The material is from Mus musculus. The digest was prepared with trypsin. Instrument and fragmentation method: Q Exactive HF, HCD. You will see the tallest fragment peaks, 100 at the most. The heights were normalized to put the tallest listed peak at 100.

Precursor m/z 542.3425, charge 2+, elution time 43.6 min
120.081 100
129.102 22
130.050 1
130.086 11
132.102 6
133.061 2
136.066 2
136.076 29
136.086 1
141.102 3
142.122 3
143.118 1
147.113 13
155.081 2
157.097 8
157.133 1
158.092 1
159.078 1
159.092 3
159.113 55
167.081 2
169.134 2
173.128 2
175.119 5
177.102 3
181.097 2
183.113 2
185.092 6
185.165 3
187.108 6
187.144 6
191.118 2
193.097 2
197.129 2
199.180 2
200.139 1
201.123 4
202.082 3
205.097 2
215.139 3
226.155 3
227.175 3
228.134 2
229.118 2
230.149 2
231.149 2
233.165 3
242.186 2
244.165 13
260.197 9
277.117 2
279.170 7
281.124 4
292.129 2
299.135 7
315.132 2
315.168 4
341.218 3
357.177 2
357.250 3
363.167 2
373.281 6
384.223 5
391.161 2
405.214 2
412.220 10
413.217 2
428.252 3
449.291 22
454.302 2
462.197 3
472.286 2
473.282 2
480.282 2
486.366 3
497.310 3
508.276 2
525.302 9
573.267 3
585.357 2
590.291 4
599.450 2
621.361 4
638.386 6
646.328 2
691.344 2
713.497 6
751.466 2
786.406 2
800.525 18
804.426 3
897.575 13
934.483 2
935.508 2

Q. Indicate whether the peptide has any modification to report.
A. Nope.

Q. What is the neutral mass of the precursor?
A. M = (m/z − 1.00728) × 2 = 1082.670 Da.

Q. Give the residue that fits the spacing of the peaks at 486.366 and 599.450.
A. Here the gap is 113.084, a match for leucine or isoleucine (L/I) with its residue mass of 113.084.

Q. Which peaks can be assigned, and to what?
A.
147.11,y1
260.20,y2
373.28,y3
486.37,y4
599.45,y5
713.50,y6
357.25,y6(2+)
800.53,y7
897.58,y8
449.29,y8(2+)
187.11,b2
129.10,y1-H2O
130.09,y1-NH3
242.19,y2-H2O
159.11,a2
281.12,PSN-H2O internal
299.14,PSN internal
315.17,SNL internal
341.22,NLL internal
412.22,PSNL internal
428.25,SNLL internal
454.30,NLLL internal
525.30,PSNLL internal
638.39,PSNLLL internal

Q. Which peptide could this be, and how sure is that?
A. SVPSNLLLLK, probability 99%